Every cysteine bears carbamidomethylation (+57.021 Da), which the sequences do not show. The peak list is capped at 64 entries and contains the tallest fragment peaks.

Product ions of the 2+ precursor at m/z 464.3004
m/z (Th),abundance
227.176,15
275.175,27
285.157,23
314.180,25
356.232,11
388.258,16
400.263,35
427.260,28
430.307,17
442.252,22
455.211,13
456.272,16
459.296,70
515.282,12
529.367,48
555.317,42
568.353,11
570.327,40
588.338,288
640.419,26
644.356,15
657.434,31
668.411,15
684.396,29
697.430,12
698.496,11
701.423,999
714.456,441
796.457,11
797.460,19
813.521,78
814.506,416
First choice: LLLEAIQK
How sure: 0.75
Other contenders: LLIEALQK (0.25)
Ions assigned (first sequence):
b2	227.176
y2	275.175
y3	388.258
int. LLEA	427.260
y4	459.296
y5-18	570.327
y5	588.338
y6-17	684.396
y6	701.423
y7	814.506

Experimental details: The sample was taken from Phytophthora nicotianae. Conditions of this sample: material: zoospore flagella membrane fraction; time: zoospore stage; medium: V8 liquid medium, then 2% water agar for 7 days, zoospores released in water; extract: membrane-enriched (Mem-PER), SDS-PAGE gel band in-gel tryptic digest. The peptides result from digestion with trypsin. The peptides were measured on timsTOF Pro.